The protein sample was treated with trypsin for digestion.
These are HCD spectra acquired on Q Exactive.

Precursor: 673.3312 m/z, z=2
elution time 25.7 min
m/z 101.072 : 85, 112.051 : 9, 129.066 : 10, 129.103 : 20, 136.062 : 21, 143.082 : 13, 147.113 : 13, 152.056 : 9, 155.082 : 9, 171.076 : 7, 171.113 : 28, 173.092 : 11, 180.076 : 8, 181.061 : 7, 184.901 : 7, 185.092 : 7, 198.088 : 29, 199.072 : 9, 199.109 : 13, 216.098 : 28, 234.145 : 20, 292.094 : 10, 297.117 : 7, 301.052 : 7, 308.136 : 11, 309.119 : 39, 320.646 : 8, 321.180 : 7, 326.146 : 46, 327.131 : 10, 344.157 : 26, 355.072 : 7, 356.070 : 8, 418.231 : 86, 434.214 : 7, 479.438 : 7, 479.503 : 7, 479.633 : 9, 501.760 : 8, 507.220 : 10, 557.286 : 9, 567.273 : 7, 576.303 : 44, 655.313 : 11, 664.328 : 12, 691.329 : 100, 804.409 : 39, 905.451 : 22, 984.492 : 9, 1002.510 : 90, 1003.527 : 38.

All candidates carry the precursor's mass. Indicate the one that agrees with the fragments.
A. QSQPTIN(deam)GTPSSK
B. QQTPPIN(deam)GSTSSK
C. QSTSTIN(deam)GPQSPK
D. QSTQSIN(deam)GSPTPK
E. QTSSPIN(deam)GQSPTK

Select A (QSQPTIN(deam)GTPSSK).

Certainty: 99%
Fragment matches:
101.072	a1
129.103	y1-H2O
147.113	y1
171.113	internal-PT-CO
185.092	internal-PS
198.088	b2-H2O
199.072	b2-NH3
199.109	internal-PT
216.098	b2
234.145	y2
321.180	y3
326.146	b3-H2O
327.131	b3-NH3
344.157	b3
418.231	y4
501.760	y10++
557.286	y11-NH3++
576.303	y6
664.328	p-H2O++
691.329	y7
804.409	y8
905.451	y9
984.492	y10-H2O
1002.510	y10